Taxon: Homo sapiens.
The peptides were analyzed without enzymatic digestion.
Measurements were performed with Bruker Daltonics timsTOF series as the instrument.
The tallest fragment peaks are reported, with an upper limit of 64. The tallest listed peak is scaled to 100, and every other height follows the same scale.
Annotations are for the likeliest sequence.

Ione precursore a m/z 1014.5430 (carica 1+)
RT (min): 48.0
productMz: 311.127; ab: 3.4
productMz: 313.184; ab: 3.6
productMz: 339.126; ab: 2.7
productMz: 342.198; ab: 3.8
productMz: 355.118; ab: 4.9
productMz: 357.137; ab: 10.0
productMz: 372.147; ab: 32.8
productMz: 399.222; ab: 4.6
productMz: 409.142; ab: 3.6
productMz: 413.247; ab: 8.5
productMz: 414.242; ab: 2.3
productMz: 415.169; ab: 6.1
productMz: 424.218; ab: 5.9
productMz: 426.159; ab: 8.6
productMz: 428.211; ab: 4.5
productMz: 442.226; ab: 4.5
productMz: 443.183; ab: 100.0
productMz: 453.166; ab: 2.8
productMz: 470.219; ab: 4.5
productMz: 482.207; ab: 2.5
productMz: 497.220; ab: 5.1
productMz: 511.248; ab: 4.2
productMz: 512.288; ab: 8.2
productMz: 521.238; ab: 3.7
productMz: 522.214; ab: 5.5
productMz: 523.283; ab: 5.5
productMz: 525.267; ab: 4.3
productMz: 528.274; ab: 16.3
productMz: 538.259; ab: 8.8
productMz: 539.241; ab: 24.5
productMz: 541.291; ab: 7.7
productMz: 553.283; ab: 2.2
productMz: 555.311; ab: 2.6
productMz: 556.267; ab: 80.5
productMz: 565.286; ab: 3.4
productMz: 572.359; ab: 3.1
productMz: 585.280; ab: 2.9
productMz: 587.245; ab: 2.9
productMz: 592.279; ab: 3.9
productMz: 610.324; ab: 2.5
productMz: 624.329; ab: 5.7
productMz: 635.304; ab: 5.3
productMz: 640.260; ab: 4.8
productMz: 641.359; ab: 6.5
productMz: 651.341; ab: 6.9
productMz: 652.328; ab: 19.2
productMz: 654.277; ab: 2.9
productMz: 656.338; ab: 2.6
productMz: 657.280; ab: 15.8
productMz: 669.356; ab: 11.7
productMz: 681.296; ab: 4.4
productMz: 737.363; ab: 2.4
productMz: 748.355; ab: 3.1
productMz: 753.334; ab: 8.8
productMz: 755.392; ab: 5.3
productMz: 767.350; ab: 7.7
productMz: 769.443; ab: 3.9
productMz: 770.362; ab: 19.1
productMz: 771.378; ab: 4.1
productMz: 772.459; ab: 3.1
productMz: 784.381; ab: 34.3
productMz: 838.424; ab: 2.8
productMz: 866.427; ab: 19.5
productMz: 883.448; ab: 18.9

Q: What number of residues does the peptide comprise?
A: It has 9 residues.

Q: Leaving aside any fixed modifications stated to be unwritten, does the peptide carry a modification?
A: None to report.

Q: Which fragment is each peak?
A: internal QAI = 313.184; internal IID = 342.198; b3 = 372.147; b4-NH3 = 426.159; internal EQAI = 442.226; b4 = 443.183; a5 = 528.274; b5-H2O = 538.259; b5-NH3 = 539.241; b5 = 556.267; y5 = 572.359; a6 = 641.359; b6-H2O = 651.341; b6-NH3 = 652.328; b6 = 669.356; b7-NH3 = 767.350; b7 = 784.381; b8-NH3 = 866.427; b8 = 883.448

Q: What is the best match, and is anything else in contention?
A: NEQAIIDVL
Probability correct: 99%

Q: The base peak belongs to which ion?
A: Peak at m/z 443.183, assigned b4: the first 4 residues (NEQA), charge 1+.